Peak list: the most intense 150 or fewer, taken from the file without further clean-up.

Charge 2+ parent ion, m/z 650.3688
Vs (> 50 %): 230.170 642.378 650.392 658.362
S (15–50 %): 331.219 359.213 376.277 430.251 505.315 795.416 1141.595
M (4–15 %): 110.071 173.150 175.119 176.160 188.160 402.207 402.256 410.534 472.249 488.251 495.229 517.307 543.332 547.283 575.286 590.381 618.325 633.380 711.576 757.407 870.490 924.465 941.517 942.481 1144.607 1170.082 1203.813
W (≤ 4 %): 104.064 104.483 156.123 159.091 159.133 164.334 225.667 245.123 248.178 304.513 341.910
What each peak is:
y1 +K[+229.1629]: 376.277
y2 +E: 505.315
y3 +H: 642.378
y4 +D: 757.407
y5 +I: 870.490
y6 +A: 941.517
b1 +[+229.1629]-E: 359.213
b2 +A: 430.251
b3 +I: 543.332
b4 +D: 658.362
b5 +H: 795.416
b6 +E: 924.465
a1: 331.219
a2: 402.256
imm(H): 110.071
cleaved tag: 230.170
What it could be: {"[+229.1629]-EAIDHEK[+229.1629]": "near certain"}
Modified residues: a TMT 6/10/11-plex tag on the N-terminus and a TMT 6/10/11-plex tag on K7 | Elemental formula: C51[13C]8H96N12[15N]2O18 | Theoretical neutral mass: 1298.7236 Da | Error: -0.4 ppm | Intensity explained: 68% | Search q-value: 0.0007 | Protein: Ribosomal protein S6 kinase alpha-1 (RPS6KA1, Q15418) | Position in protein: 211-217 | Taxon: Homo sapiens

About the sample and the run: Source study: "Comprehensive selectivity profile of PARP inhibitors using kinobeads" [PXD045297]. The sample material stems from Homo sapiens. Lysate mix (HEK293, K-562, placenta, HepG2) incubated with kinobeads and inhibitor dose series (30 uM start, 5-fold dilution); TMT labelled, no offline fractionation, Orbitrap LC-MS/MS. Sample conditions: material: lysate mix of HEK293, K-562, HepG2 cells and placenta; method: kinobeads pull-down, TMT labelled. Digested with trypsin.